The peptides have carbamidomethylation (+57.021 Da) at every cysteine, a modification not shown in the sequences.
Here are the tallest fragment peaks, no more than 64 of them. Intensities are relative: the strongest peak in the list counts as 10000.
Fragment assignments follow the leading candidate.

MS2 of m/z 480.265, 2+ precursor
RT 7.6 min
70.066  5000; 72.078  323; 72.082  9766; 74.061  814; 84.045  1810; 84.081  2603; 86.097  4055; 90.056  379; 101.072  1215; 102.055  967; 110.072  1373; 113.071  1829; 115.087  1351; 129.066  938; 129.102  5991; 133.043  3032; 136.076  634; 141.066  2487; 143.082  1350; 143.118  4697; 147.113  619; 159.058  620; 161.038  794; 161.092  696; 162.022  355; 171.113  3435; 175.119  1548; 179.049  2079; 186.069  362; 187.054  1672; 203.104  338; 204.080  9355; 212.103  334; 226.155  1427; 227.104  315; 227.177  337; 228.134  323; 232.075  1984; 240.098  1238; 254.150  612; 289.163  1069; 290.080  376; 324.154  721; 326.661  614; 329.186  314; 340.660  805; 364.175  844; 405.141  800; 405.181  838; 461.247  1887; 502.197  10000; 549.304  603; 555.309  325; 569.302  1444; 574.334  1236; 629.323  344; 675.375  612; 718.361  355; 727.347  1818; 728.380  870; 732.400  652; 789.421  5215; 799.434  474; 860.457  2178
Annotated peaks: 175.12 (y1), 461.25 (y4), 574.33 (y5), 675.38 (y6), 732.40 (y7), 789.42 (y8), 860.46 (y9), 171.11 (b2), 228.13 (b3), 329.19 (y6-18(2+)), 143.12 (a2), 72.08 (imm(V)), 74.06 (imm(T)), 84.05 (imm(Q-17)), 86.10 (imm(L/I)), 101.07 (imm(Q))
Interpretation: VAGGTISQAR (near certain)
PTMs: none | Theoretical neutral mass: 958.5196 Da | Explained intensity: 35% | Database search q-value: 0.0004 | Protein match: Aspartate ammonia-lyase (MXAN_3400, Q1D6X6) | Position in protein: 46-55 | Taxon: Myxococcus xanthus | Observed mass: 958.515 Da | Residues whose order the peaks leave open: S7-A9

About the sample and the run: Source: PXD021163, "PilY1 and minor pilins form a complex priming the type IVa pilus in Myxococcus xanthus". In terms of species, the sample is from Myxococcus xanthus DK 1622. Sample details: strain: DK1622 derivative. Digested with trypsin. The peptides were measured on Q Exactive.